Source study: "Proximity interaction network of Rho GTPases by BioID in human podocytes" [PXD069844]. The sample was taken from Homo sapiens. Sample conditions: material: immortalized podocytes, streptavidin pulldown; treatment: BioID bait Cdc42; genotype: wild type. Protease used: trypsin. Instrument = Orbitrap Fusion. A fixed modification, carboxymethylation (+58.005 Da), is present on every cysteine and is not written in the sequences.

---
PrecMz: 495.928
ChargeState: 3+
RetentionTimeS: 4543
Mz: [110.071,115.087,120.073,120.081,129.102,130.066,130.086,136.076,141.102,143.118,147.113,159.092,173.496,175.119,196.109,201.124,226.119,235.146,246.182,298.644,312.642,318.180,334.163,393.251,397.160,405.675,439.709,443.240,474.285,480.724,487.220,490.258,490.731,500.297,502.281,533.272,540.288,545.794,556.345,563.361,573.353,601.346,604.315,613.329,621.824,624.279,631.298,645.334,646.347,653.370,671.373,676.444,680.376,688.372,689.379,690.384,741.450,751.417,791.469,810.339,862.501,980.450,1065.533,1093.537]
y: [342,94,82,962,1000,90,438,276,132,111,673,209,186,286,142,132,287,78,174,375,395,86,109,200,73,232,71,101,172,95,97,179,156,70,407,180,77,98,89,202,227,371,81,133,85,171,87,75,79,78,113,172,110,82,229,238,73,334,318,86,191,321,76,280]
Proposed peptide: [Formyl]-SKENHADLGIFVK
Est. probability: 0.85
Close rivals: other (confidence 0.15)
Theoretical neutral mass: 1484.7623 Da | Bonds covered: 10 of 12 | Source protein: Partitioning defective 3 homolog (PARD3, Q8TEW0) | Location: 610-622 | Taxon: Homo sapiens | Neutral mass: 1484.762 Da | Stretches of unproven order: S1-K2, E3-N4
Peak assignments: imm H (110.071), imm F (120.081), y1-H2O (129.102), y1-NH3 (130.086), y1 (147.113), b2-H2O (226.119), y2 (246.182), b5++ (312.642), internal GIF (318.180), y3 (393.251), b7-NH3++ (397.160), b7++ (405.675), b4 (487.220), precursor-NH3+++ (490.258), b9++ (490.731), y9++ (500.297), y5 (563.361), y11-NH3++ (613.329), y11++ (621.824), b5 (624.279), y6 (676.444), y7 (791.469), b7 (810.339), y8 (862.501), b9 (980.450), a10 (1065.533), b10 (1093.537)